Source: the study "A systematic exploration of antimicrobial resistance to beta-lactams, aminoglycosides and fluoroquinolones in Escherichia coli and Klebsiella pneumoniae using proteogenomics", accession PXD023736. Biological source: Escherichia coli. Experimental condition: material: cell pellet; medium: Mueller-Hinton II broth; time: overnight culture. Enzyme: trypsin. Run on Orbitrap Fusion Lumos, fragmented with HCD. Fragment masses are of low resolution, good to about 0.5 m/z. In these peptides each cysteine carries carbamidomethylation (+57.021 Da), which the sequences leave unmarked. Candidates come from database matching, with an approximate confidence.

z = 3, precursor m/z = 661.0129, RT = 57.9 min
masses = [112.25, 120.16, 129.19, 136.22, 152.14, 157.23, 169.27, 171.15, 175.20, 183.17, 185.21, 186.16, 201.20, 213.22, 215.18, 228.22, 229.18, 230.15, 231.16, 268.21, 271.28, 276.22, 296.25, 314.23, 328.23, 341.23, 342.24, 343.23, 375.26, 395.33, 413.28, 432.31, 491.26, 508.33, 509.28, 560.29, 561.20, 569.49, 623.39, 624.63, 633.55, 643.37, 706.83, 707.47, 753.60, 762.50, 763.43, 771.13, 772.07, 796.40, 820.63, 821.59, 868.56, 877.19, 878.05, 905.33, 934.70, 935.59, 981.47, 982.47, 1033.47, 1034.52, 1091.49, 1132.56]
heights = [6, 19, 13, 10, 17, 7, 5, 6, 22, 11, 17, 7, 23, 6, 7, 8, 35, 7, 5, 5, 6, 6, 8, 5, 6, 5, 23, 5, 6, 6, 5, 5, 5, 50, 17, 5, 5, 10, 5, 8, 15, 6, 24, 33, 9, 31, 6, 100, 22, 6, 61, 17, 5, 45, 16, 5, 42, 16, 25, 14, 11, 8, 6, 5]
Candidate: LDLVQFQRPAW[+3.9949]DGYLR
Posterior probability: 90%
Modifications: oxidation to kynurenine on W11
Mass error: -2.5 ppm
Intensity explained: 60%
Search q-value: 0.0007
Protein's organism: Escherichia coli
Peak labels: 771.13 -> y12++; 820.63 -> y13++; 508.33 -> y4; 877.19 -> y14++; 934.70 -> y15++; 229.18 -> b2; 981.47 -> y8; 706.83 -> y11++; 342.24 -> b3; 201.20 -> a2; 175.20 -> y1; 120.16 -> imm. F; 509.28 -> y4 13C; 633.55 -> y10++; 982.47 -> y8 13C; 569.49 -> y9++ or b5; 136.22 -> imm. Y; 157.23 -> y1-H2O; 796.40 -> y6-NH3; 271.28 -> y2-NH3; 413.28 -> a4; 560.29 -> y9-H2O++; 623.39 -> y5; 314.23 -> a3